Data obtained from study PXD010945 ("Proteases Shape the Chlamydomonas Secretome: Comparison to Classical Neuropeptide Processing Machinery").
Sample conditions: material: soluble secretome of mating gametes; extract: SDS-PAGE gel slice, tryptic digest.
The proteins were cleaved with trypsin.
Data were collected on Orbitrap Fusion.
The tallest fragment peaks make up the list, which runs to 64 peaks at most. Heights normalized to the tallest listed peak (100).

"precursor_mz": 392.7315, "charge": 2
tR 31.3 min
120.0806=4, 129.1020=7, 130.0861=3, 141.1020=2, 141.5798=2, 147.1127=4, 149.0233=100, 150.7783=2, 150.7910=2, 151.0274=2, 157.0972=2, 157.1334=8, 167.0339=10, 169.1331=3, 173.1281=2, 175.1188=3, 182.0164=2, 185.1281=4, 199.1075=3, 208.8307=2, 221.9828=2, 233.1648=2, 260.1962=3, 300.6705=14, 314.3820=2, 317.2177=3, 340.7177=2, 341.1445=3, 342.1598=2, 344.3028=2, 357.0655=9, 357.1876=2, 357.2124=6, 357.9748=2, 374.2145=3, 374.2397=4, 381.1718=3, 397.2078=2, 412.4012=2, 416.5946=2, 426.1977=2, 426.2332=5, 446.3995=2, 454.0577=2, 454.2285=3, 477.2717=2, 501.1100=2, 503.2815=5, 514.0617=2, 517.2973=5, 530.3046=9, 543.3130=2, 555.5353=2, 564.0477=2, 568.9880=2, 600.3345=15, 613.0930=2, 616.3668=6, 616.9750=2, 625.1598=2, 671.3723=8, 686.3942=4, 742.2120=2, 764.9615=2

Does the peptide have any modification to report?
No reportable modification.

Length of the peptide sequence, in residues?
The peptide has 8 residues.

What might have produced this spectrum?
  LAPEGGIK 99%

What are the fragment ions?
y1 = 147.1127; y2 = 260.1962; y3 = 317.2177; y4 = 374.2397; y5 = 503.2815; y6 = 600.3345; y6++ = 300.6705; y7 = 671.3723; b2 = 185.1281; y1-H2O = 129.1020; y1-NH3 = 130.0861; y4-NH3 = 357.2124; a2 = 157.1334; internal PEGG = 341.1445; internal PEGGI = 454.2285

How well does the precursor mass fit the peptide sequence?
The calculated m/z equals 392.7318; accordingly, the error equals -0.8 ppm.

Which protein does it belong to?
T-complex protein 1 subunit alpha (CHLRE_10g439100v5, A8IIP9), residues 235 to 242.